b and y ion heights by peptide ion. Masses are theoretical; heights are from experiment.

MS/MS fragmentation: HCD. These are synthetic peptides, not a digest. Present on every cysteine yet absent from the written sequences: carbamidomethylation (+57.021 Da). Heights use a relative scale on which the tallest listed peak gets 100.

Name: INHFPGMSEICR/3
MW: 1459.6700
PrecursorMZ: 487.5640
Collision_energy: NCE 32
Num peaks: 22
175.119 24 y1+
224.620 5 y3++
228.134 2 b2+
332.658 3 y5++
333.672 4 b6++
335.150 34 y2+
365.193 34 b3+
442.708 2 b8++
448.234 76 y3+
475.215 4 y8++
512.262 36 b4+
577.276 42 y4+
664.308 100 y5+
666.336 29 b6+
674.300 3 y11++
795.349 7 y6+
797.376 6 b7+
852.370 10 y7+
884.408 2 b8+
949.423 7 y8+
1013.451 1 b9+
1096.491 2 y9+

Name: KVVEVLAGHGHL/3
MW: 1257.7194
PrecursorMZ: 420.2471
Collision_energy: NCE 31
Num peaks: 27
132.102 19 y1+
228.171 8 b2+
232.124 19 y4++
260.635 18 y5++
269.161 26 y2+
296.154 26 y6++
326.182 32 y3+
327.239 6 b3+
334.721 1 b6++
352.696 13 y7++
402.230 10 y8++
456.282 26 b4+
463.241 22 y4+
466.751 7 y9++
495.790 2 b10++
516.285 14 y10++
520.263 57 y5+
555.350 70 b5+
564.320 5 b11++
565.819 5 y11++
591.300 100 y6+
668.434 18 b6+
704.384 37 y7+
796.493 1 b8+
803.452 15 y8+
932.495 13 y9+
990.573 1 b10+

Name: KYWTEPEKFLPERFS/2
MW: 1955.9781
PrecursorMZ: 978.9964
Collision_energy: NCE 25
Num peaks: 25
292.166 9 b2+
409.219 12 y3+
478.245 22 b3+
579.293 13 b4+
625.332 8 y10++
635.315 60 y5+
689.854 3 y11++
708.335 74 b5+
710.369 3 b11++
740.378 8 y12++
748.399 23 y6+
833.417 85 y13++
852.941 20 b13++
895.467 22 y7+
914.949 87 y14++
926.475 26 b14++
934.430 11 b7+
1023.562 18 y8+
1062.526 10 b8+
1152.605 3 y9+
1209.594 7 b9+
1249.658 100 y10+
1322.678 18 b10+
1378.700 10 y11+
1479.748 12 y12+

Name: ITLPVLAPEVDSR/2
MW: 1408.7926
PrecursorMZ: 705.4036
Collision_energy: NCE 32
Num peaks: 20
175.119 4 y1+
215.139 16 b2+
262.151 35 y2+
351.674 5 y6++
377.178 2 y3+
387.193 2 y7++
425.276 2 b4+
443.735 1 y8++
476.246 5 y4+
524.344 4 b5+
541.796 28 y10++
598.338 6 y11++
605.289 1 y5+
702.342 90 y6+
773.379 57 y7+
886.463 70 y8+
985.531 19 y9+
1082.584 100 y10+
1195.668 6 y11+
1296.716 2 y12+

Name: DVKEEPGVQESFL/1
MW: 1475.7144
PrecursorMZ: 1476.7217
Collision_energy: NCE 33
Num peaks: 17
279.170 1 y2+
343.198 3 b3+
366.202 1 y3+
472.240 11 b4+
601.283 21 b5+
623.304 6 y5+
698.336 3 b6+
755.357 5 b7+
854.425 21 b8+
876.446 100 y8+
982.484 8 b9+
1005.489 5 y9+
1111.527 7 b10+
1198.559 4 b11+
1262.626 5 y11+
1345.627 3 b12+
1361.695 3 y12+